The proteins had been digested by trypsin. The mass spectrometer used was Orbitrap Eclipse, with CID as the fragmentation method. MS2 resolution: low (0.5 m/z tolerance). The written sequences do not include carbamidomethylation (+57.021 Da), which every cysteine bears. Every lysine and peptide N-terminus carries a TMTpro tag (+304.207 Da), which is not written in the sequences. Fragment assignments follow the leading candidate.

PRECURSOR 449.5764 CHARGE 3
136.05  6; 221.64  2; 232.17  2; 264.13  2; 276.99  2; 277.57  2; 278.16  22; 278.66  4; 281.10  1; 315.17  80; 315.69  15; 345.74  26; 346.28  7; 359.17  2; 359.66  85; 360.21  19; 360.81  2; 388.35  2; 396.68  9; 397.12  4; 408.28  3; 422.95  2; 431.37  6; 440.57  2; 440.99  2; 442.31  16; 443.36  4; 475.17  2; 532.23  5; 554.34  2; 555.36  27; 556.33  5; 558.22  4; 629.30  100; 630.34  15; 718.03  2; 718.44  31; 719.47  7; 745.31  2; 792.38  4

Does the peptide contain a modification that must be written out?
No, there is none to report.

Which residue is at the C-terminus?
Arginine (R)

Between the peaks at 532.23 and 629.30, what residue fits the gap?
They sit 97.07 apart, and that matches proline (P) (residue mass 97.05).

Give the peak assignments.
- 136.05: Imm-Y
- 221.64: b1^2
- 232.17: y2
- 278.16: b2^2
- 315.17: y6^2
- 359.66: b3^2
- 396.68: y7^2
- 408.28: b4^2
- 442.31: b1
- 443.36: b1 isotope
- 532.23: y5
- 555.36: b2
- 556.33: b2 isotope
- 558.22: b7^2
- 629.30: y6
- 630.34: y6 isotope
- 718.44: b3
- 719.47: b3 isotope
- 792.38: y7

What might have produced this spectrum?
HLYPGNEGR (prob. 99%)

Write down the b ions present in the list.
b1, b2, b3, b4 and b7.